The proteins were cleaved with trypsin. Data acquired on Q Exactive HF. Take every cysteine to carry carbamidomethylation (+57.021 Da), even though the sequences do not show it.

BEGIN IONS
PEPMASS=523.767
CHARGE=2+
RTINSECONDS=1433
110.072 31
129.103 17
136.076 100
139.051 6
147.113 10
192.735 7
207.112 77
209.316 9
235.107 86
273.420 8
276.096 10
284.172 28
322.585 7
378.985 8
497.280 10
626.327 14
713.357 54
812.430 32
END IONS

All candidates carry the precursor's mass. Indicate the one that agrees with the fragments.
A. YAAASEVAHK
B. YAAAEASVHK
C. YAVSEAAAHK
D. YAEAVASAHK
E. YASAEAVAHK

Answer: C

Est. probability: 99%
Peak annotations:
y1: 147.113
y2: 284.172
y5: 497.280
y6: 626.327
y7: 713.357
y8: 812.430
b2: 235.107
y1-H2O: 129.103
a2: 207.112
H immonium: 110.072
Y immonium: 136.076